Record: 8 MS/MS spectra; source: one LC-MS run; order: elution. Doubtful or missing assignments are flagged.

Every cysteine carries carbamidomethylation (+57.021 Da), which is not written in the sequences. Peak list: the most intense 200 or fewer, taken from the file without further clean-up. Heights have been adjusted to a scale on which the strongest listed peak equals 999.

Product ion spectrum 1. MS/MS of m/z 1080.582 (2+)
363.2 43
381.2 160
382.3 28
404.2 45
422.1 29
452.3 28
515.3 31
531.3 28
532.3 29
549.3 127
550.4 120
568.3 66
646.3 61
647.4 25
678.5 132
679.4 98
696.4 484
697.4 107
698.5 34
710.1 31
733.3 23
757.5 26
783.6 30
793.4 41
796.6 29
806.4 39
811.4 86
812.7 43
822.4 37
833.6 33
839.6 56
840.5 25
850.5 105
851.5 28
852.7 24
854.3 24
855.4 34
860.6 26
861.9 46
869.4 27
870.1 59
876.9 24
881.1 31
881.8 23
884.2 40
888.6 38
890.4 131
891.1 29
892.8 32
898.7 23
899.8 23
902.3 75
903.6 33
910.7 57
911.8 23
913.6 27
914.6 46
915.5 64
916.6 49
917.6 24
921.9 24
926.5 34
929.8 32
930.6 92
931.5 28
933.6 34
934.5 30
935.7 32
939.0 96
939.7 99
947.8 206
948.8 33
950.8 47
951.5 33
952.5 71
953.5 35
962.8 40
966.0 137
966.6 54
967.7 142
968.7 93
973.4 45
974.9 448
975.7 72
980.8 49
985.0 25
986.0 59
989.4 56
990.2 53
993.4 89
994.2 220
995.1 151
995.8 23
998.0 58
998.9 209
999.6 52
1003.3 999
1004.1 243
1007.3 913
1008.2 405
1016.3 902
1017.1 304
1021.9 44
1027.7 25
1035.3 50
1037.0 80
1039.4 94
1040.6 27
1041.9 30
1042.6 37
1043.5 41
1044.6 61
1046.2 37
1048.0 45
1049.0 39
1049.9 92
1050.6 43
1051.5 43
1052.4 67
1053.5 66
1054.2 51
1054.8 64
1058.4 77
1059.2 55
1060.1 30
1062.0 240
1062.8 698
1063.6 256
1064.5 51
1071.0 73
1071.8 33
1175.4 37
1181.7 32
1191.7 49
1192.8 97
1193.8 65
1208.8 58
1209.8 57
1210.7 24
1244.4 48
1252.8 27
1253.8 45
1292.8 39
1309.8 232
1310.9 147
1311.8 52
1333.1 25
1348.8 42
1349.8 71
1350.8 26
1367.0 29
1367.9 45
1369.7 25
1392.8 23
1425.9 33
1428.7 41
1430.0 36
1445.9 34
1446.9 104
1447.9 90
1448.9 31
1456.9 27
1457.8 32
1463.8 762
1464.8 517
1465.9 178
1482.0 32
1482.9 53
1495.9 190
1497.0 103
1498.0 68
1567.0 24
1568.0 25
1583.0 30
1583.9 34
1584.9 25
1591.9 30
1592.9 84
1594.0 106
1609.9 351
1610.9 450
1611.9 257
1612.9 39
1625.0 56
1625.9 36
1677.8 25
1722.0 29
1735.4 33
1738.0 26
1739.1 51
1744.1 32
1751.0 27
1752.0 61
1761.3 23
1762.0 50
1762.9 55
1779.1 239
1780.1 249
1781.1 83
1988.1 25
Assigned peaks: 381.2 y3+, 452.3 y4+, 549.3 y5+, 696.4 y6+, 811.4 y7+, 967.7 y8+, 1208.8 y10+, 1309.8 y11+, 1495.9 y12+, 1610.9 y13+, 974.9 y16++, 550.4 b6+, 952.5 b9+, 1349.8 b12+, 678.5 y6-H2O+, 1191.7 y10-NH3+, 1592.9 y13-H2O+, 1722.0 y14-NH3+, 1988.1 y17-H2O+, 833.6 b8-H2O+, 1446.9 b13-H2O+, 1762.0 b16-H2O+, 382.3 y3+ M+1, 697.4 y6+ M+1, 953.5 b9+ M+1, 968.7 y8+ M+1, 1310.9 y11+ M+1, 1350.8 b12+ M+1, 1447.9 b13-H2O+ M+1, 1497.0 y12+ M+1
Sequence: GPGPLKN(+0.98)WTQIRDFPAPHK
P(correct): 0.45
Competing matches: GPGPLKNWTQ(+0.98)IRDFPAPHK 0.35; GPGPLKNWTQIRDFPAPHK with an M+1 precursor 0.10
Neutral mass: 2159.149 Da

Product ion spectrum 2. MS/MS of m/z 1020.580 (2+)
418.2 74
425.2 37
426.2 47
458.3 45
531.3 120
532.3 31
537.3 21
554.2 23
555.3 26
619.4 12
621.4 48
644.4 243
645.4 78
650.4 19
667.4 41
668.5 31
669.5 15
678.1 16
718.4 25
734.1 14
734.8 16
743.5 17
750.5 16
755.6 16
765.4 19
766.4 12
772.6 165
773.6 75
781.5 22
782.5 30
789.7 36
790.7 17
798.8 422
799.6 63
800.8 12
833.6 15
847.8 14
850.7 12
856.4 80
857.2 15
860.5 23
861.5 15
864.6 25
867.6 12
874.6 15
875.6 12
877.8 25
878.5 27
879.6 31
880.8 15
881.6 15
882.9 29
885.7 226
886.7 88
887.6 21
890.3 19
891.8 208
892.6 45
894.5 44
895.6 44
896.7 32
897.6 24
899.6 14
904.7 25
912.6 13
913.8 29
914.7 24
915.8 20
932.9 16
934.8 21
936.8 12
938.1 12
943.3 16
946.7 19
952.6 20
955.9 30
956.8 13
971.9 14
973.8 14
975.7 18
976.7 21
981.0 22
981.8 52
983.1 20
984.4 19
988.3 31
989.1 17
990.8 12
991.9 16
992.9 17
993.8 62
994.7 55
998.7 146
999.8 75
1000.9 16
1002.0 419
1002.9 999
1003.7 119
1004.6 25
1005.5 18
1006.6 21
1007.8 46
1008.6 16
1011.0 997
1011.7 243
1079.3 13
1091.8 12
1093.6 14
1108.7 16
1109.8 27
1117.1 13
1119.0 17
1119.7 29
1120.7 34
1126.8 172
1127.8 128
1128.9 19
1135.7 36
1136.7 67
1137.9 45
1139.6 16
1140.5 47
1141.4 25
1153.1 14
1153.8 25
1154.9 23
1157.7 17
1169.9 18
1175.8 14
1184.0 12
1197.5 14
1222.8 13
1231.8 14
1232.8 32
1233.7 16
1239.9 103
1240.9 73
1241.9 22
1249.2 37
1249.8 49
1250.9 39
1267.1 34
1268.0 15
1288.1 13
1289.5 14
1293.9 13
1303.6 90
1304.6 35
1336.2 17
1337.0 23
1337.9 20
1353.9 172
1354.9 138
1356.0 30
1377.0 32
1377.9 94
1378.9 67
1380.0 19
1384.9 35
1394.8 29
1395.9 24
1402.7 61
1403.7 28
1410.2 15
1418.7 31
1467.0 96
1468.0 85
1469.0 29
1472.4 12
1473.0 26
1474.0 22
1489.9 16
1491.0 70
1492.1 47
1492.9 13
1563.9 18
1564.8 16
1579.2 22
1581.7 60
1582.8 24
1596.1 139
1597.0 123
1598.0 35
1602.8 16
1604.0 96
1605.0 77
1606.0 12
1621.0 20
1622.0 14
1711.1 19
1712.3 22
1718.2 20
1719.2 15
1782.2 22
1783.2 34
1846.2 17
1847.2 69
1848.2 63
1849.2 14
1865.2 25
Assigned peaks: 418.2 y3+, 531.3 y4+, 644.4 y5+, 772.6 y6+, 885.7 y7+, 998.7 y8+, 1126.8 y9+, 1239.9 y10+, 1353.9 y11+, 1467.0 y12+, 1596.1 y13+, 798.8 y13++, 856.4 y14++, 891.8 y15++, 1153.8 b10+, 1394.8 b12+, 1109.8 y9-NH3+, 425.2 b4-H2O+, 426.2 b4-NH3+, 555.3 b5-NH3+, 667.4 b6-H2O+, 781.5 b7-H2O+, 782.5 b7-NH3+, 894.5 b8-H2O+, 895.6 b8-NH3+, 1135.7 b10-H2O+, 1136.7 b10-NH3+, 1249.8 b11-NH3+, 1377.9 b12-NH3+, 1491.0 b13-NH3+, 1604.0 b14-NH3+, 1011.0 precursor-H2O++, 532.3 y4+ M+1, 645.4 y5+ M+1, 773.6 y6+ M+1, 886.7 y7+ M+1, 896.7 b8-NH3+ M+1, 999.8 y8+ M+1, 1127.8 y9+ M+1, 1137.9 b10-NH3+ M+1, 1240.9 y10+ M+1, 1250.9 b11-NH3+ M+1, 1354.9 y11+ M+1, 1378.9 b12-NH3+ M+1, 1395.9 b12+ M+1, 1468.0 y12+ M+1, 1492.1 b13-NH3+ M+1, 1597.0 y13+ M+1, 1605.0 b14-NH3+ M+1
Sequence: QKADELNLQILKLINER with an M+2 precursor
P(correct): 0.70
Competing matches: QKADELNLQ(+0.98)ILKLINER with an M+1 precursor 0.15; QKADELN(+0.98)LQILKLINER with an M+1 precursor 0.05
Neutral mass: 2039.145 Da (M+2 peak)

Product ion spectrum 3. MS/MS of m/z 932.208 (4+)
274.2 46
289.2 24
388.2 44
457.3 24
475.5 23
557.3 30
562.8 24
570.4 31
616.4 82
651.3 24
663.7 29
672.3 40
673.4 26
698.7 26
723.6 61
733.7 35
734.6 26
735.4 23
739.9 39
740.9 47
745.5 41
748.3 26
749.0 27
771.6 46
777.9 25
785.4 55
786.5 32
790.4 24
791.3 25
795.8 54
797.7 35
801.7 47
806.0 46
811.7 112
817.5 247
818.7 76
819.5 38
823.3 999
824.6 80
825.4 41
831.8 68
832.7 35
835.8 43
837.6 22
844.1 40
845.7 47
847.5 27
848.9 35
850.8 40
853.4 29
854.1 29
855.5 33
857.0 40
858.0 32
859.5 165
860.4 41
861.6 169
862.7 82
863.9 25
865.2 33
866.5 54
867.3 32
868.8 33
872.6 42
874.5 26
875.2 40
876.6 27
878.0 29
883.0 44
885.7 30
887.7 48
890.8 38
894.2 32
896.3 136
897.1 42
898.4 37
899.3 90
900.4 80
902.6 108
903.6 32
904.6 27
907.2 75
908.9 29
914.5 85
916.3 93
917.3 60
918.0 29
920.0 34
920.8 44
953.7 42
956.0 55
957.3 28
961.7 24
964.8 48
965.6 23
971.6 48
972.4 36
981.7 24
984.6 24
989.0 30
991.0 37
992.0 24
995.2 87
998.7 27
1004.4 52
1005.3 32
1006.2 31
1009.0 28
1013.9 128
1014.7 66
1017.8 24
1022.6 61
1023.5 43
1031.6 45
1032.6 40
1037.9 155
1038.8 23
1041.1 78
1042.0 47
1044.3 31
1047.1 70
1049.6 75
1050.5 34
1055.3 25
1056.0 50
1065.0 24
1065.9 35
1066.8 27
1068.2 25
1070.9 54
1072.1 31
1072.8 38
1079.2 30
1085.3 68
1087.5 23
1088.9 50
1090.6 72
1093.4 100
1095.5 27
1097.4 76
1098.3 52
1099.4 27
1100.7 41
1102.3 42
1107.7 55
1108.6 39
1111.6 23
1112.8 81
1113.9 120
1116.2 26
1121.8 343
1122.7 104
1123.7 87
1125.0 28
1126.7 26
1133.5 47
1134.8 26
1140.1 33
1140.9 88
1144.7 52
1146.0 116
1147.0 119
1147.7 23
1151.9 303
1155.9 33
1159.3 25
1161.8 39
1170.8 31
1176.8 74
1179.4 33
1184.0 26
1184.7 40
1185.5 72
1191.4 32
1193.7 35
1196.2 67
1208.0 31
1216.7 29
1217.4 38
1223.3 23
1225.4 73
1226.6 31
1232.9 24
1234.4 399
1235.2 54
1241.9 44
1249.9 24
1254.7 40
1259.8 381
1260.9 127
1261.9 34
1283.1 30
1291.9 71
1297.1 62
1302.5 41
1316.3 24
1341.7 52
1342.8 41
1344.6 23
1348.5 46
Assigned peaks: 274.2 y2+, 616.4 y5+, 745.5 y6+, 859.5 y7+, 1022.6 y8+, 1254.7 y10+, 1341.7 y11+, 1013.9 y17++, 1093.4 y19++, 1121.8 y20++, 1234.4 y22++, 823.3 y22+++, 861.6 y23+++, 899.3 y24+++, 1113.9 y30+++, 1147.0 y31+++, 289.2 b2+, 1031.6 b9+, 1144.7 b10+, 1259.8 b11+, 902.6 b25+++, 1037.9 b28+++, 1151.9 b31+++, 914.5 b8-H2O+, 860.4 y7+ M+1, 1023.5 y8+ M+1, 1260.9 b11+ M+1, 1342.8 y11+ M+1
Sequence: (+26.02)-VYVSLKESVLDPQGSAVQHALHSMTYNEVQDVR
P(correct): 0.80
Neutral mass: 3724.803 Da

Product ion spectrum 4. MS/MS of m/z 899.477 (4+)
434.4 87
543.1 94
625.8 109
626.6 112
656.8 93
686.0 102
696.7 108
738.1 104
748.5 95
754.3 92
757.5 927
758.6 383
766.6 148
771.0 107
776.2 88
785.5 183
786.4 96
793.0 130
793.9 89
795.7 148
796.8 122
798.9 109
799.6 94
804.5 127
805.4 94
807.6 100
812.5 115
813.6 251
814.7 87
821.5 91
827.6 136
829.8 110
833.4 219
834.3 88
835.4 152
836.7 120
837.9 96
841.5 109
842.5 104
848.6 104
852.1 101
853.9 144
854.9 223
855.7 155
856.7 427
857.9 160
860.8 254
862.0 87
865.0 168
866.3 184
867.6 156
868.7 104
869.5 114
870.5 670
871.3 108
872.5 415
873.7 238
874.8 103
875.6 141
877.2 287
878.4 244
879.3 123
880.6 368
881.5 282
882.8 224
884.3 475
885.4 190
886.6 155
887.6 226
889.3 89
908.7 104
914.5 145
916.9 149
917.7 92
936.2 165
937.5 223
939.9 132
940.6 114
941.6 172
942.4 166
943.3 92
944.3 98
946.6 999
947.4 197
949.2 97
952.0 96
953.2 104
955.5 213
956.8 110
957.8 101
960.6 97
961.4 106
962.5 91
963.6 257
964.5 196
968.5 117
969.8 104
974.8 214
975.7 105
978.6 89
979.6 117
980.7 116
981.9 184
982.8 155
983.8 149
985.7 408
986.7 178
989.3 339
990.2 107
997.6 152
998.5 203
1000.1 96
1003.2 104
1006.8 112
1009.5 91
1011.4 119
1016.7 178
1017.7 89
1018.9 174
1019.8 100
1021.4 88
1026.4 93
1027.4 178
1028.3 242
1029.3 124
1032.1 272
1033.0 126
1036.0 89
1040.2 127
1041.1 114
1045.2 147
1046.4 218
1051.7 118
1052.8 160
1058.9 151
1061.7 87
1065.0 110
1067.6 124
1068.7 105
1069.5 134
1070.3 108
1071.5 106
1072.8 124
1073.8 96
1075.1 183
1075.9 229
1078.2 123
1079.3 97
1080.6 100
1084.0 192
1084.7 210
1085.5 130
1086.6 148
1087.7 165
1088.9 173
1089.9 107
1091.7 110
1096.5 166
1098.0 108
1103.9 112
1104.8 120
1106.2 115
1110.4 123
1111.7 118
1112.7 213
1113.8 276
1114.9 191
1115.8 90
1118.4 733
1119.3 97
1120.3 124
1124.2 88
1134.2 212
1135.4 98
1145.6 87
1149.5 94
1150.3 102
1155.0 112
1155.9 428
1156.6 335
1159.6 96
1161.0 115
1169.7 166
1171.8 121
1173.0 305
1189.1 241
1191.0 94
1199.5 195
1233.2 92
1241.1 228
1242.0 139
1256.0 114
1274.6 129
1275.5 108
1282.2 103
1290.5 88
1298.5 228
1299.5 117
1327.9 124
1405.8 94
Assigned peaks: 434.4 y3+, 757.5 y6+, 872.5 y7+, 985.7 y8+, 1113.8 y9+, 856.7 y14++, 989.3 y26+++, 1155.9 y30+++, 785.5 b7+, 997.6 b9+, 1084.7 b10+, 884.3 b16++, 870.5 b23+++, 946.6 b25+++, 758.6 y6+ M+1, 786.4 b7+ M+1, 873.7 y7+ M+1, 986.7 y8+ M+1, 1114.9 y9+ M+1
Sequence: KIEEEGVVLSDQVLKVDSFLNHQIDPLLMQR with an M+2 precursor
P(correct): 0.55
Competing matches: KIEEEGVVLSDQVLKVDSFLN(+0.98)HQIDPLLMQR with an M+1 precursor 0.35
Neutral mass: 3593.879 Da (M+2 peak)

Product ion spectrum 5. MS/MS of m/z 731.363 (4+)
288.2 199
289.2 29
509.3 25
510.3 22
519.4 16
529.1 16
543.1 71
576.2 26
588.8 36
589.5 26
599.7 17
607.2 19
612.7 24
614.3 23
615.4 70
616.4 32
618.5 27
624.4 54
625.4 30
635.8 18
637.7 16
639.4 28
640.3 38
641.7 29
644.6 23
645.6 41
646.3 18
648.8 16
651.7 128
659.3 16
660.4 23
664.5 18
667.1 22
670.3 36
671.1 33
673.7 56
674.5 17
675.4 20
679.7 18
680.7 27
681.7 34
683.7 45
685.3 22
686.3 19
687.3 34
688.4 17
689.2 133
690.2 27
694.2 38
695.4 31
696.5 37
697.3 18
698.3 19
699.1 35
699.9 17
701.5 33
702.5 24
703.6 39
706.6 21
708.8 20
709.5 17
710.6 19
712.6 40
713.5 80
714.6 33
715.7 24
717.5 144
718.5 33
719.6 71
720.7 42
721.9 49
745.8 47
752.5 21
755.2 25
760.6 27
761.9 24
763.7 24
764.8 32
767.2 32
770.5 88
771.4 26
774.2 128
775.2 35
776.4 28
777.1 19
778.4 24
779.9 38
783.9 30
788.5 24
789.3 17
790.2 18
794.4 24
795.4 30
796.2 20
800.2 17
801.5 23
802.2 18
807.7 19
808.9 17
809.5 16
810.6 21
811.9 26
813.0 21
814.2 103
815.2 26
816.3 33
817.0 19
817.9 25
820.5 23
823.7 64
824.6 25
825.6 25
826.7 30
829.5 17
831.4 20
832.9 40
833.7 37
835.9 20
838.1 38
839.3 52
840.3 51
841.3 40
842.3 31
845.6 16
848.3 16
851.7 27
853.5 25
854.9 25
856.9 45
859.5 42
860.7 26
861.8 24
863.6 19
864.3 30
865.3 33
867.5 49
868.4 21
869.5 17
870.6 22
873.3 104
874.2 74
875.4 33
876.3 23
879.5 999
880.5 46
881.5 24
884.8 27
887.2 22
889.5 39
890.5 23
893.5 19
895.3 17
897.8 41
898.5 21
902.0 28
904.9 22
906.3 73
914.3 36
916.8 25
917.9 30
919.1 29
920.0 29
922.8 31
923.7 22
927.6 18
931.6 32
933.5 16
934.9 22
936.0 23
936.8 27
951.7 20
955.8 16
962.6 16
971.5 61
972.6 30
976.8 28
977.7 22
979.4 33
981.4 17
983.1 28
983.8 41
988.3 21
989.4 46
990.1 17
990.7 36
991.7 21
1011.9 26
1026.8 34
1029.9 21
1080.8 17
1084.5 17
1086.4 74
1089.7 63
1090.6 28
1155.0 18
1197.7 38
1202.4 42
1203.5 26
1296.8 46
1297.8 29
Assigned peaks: 288.2 y2+, 615.4 y5+, 752.5 y6+, 867.5 y7+, 689.2 y12++, 814.2 y14++, 651.7 y17+++, 614.3 b5+, 971.5 b8+, 1197.7 b10+, 1296.8 b11+, 717.5 b12++, 774.2 b13++, 879.5 b23+++, 770.5 b20+++ or y20+++, 616.4 y5+ M+1, 868.4 y7+ M+1, 972.6 b8+ M+1, 1297.8 b11+ M+1
Sequence: MTDQ(+0.98)HLEDLIVHIVTPLVDHPDDIR
P(correct): 0.85
PTMs: deamidation on Q4; Calculated monoisotopic mass: 2921.4593 Da; Neutral mass: 2921.423 Da; Residues the ladder does not order: M1-H5, L6-D8, V14-V18, P21-D23, I24-R25

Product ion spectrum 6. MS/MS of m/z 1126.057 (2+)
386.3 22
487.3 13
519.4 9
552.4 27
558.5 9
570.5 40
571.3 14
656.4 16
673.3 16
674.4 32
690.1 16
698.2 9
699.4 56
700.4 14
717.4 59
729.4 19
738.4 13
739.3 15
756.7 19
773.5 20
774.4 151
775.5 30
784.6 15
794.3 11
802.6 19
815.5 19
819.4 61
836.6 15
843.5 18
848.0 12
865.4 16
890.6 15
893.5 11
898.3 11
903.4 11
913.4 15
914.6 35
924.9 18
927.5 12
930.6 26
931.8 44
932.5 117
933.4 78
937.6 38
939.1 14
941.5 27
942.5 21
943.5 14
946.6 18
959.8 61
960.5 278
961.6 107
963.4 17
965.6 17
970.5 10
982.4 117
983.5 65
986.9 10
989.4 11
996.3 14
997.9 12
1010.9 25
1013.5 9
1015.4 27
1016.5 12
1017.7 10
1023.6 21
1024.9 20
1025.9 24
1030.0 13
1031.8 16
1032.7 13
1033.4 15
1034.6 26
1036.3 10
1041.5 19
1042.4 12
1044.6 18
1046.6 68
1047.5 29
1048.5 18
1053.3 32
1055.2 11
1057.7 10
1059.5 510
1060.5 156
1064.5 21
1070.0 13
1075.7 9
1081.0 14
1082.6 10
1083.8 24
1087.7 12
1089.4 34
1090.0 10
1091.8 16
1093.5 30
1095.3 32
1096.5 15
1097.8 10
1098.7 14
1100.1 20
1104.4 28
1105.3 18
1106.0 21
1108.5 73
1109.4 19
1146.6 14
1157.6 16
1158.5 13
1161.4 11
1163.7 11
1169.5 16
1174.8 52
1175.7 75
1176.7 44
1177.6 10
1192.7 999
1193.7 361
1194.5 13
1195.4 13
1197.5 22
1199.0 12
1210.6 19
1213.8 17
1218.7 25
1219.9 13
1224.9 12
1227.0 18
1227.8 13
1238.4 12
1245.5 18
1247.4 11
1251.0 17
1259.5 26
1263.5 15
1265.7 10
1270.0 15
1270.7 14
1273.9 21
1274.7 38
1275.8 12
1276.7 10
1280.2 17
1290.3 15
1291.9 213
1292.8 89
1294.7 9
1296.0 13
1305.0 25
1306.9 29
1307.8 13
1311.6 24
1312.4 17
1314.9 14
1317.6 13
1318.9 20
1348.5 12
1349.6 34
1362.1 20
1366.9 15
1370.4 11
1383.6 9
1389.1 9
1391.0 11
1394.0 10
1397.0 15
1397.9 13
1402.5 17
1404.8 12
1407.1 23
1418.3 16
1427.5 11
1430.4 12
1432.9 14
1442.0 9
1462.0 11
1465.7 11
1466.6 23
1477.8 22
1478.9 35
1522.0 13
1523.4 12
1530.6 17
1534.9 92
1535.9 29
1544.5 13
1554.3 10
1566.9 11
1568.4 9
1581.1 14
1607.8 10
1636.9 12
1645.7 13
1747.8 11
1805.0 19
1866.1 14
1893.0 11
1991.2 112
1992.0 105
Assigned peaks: 819.4 y7+, 982.4 y8+, 1192.7 y10+, 1291.9 y11+, 1477.8 y12+, 1534.9 y13+, 386.3 b3+, 717.4 b6+, 774.4 b7+, 960.5 b8+, 1059.5 b9+, 1991.2 b17+, 1175.7 y10-NH3+, 1274.7 y11-NH3+, 570.5 b5-H2O+, 699.4 b6-H2O+, 932.5 a8+, 571.3 b5-H2O+ M+1, 700.4 b6-H2O+ M+1, 775.5 b7+ M+1, 961.6 b8+ M+1, 983.5 y8+ M+1, 1060.5 b9+ M+1, 1176.7 y10-NH3+ M+1, 1193.7 y10+ M+1, 1275.8 y11-NH3+ M+1, 1292.8 y11+ M+1, 1535.9 y13+ M+1, 1992.0 b17+ M+1
Sequence: (+26.02)-IFVTTEGWVPIYEKDSVNQ
P(correct): 0.90
PTMs: an acetaldehyde adduct on the N-terminus; Calculated monoisotopic mass: 2250.1208 Da; Neutral mass: 2250.099 Da; Residues the ladder does not order: I1-V3, T4-E6, P10-I11, E13-V17, N18-Q19

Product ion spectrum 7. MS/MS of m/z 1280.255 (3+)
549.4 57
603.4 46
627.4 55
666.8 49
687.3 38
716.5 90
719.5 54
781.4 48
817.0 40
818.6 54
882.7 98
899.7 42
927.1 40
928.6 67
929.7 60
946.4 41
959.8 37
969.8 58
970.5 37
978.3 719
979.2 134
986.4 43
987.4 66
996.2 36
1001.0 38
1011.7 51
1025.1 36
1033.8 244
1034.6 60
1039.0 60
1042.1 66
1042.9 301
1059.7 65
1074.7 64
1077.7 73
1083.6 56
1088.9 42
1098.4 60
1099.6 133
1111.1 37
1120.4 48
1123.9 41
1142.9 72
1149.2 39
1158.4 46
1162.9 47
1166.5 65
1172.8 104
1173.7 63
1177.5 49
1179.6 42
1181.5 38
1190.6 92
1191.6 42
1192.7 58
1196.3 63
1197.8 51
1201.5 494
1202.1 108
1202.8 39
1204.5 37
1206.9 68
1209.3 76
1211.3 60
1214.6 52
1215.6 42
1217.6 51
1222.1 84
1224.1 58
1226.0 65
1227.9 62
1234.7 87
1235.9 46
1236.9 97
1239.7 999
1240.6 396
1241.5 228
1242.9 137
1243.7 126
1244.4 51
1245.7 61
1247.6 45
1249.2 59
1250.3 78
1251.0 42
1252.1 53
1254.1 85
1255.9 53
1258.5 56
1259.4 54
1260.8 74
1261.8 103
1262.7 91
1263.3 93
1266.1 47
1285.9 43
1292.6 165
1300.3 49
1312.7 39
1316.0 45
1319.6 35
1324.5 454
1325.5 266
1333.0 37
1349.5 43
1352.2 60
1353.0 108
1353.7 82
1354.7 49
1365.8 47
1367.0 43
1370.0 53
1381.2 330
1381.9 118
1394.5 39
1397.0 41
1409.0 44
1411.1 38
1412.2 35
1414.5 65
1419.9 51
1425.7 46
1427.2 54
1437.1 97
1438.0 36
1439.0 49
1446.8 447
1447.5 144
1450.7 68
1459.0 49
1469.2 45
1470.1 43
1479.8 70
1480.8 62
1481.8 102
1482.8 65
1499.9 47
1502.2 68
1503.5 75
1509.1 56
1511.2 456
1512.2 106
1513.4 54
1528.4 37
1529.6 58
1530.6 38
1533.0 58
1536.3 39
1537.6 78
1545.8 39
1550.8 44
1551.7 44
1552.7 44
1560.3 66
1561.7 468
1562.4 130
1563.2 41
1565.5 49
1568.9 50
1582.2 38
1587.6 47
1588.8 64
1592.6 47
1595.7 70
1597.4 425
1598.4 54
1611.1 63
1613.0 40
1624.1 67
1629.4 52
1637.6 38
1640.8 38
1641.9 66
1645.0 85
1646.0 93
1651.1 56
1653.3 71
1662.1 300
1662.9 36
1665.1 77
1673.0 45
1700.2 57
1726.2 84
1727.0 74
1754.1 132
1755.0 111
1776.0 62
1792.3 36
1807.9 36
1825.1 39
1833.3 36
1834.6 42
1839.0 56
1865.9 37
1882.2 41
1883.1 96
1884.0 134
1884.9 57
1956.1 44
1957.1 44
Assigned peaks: 1353.7 y11+, 978.3 y16++, 1042.9 y17++, 1099.6 y18++, 1201.5 y20++, 1324.5 y22++, 1381.2 y23++, 1446.8 y24++, 1511.2 y25++, 1561.7 y26++, 1597.4 y27++, 1662.1 y28++, 1726.2 y29++, 716.5 b7+, 946.4 b9+, 1190.6 b11+, 1640.8 b15+, 1242.9 b22++, 1645.0 b29++, 1191.6 b11+ M+1, 1354.7 y11+ M+1
Sequence: GISEEEATEMIVM(+15.99)GFIEPFTKELPMEYAVEMN(+0.98)R with an M+1 precursor
P(correct): 0.85
PTMs: oxidation on M13 and deamidation on N32; Calculated monoisotopic mass: 3836.7545 Da; Neutral mass: 3837.743 Da (M+1 peak); Residues the ladder does not order: G1-E4, V12-M13, G14-F15, P18-E22, L23-V29, E30-R33

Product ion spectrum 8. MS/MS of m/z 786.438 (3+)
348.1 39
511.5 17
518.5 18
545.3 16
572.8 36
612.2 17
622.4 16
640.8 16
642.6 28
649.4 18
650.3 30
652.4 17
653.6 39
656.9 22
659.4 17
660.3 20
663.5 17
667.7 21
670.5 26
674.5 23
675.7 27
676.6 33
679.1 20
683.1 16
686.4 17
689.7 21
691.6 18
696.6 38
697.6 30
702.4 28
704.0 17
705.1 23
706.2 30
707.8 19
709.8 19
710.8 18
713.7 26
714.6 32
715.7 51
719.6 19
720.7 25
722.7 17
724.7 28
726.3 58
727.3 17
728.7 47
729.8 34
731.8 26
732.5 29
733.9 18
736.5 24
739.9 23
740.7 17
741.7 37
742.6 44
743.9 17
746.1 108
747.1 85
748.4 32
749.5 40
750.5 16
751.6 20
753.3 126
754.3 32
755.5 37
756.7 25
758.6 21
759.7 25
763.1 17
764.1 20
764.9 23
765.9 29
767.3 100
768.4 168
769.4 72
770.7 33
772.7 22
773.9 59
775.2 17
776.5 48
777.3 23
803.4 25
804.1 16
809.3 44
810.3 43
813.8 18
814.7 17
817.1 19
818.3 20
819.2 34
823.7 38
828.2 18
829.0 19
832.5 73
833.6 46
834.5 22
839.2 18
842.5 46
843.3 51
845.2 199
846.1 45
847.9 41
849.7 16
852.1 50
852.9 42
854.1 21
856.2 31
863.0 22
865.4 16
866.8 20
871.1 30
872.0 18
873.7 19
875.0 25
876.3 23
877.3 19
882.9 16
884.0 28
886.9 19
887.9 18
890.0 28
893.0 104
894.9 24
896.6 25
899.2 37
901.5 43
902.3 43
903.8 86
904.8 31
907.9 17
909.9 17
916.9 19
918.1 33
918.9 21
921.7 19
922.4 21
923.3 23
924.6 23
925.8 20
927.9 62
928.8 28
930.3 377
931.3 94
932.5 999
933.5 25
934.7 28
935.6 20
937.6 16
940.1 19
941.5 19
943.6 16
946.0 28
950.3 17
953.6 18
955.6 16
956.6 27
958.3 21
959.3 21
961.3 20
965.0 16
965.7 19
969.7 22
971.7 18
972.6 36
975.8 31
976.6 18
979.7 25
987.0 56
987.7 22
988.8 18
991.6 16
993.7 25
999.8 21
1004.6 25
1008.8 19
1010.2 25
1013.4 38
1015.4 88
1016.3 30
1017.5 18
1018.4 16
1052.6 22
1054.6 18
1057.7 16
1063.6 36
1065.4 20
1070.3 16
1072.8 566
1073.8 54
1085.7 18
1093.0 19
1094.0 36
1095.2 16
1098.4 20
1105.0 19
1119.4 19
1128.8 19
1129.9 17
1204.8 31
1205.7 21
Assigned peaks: 753.3 y14++, 845.2 y16++, 930.3 y18++, 1015.4 y20++, 1072.8 y21++, 893.0 y17-H2O++
Sequence: VLN(+0.98)GLGIAIISTSQ(+0.98)GVLTDKEAR
P(correct): 0.35
Competing matches: VLN(+0.98)GLGIAIISTSQGVLTDKEAR with an M+1 precursor 0.35; VLNGLGIAIISTSQ(+0.98)GVLTDKEAR with an M+1 precursor 0.30
Neutral mass: 2356.292 Da

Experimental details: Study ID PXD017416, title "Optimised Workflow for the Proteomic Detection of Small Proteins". The specimen is from Bacillus subtilis subsp. subtilis str. 168. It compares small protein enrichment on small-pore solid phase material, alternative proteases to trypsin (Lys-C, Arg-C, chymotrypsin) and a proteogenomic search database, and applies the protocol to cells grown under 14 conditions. Recorded for this sample: strain: 168 trp+; material: cells (intracellular proteins); extract: Arg-C digest; method: LTQ Orbitrap Elite, CID. Protease: trypsin. Fragmentation was carried out by CID. Expect fragment mass errors of up to 0.5 m/z.